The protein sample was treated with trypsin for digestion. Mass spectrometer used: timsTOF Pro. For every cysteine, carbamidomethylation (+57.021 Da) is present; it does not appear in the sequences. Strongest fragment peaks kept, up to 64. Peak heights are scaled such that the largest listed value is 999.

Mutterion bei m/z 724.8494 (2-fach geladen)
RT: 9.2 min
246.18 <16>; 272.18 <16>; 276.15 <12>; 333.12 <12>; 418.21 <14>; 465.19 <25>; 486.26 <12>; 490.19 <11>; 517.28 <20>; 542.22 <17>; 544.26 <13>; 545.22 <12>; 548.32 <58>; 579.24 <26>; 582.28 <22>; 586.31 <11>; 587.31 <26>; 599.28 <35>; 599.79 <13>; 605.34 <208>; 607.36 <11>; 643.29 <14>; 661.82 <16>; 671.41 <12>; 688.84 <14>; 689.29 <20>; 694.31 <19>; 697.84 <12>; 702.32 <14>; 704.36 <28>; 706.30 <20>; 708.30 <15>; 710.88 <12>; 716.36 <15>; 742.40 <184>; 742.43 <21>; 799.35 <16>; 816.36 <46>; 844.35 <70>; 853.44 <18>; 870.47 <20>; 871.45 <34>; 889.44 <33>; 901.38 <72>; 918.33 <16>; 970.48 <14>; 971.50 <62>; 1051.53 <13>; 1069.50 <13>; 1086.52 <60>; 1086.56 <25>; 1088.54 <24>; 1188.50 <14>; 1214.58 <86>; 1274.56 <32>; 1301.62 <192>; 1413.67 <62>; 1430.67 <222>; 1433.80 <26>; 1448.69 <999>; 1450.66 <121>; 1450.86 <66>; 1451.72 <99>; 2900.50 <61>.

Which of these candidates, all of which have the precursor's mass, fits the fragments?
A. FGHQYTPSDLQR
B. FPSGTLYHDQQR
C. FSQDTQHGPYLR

Answer: C
Count of matched b and y ions: 2 for A, 2 for B and 13 for C.

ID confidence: near certain
Fragment ions: 486.26 is y8²⁺, 548.32 is y4, 579.24 is b5, 599.28 is y10-NH3²⁺, 605.34 is y5, 689.29 is b6-H2O, 742.40 is y6, 816.36 is a7, 844.35 is b7, 853.44 is y7-NH3, 870.47 is y7, 901.38 is b8, 971.50 is y8, 1069.50 is y9-NH3, 1086.52 is y9, 1214.58 is y10, 1274.56 is b11, 1301.62 is y11, 1448.69 is prec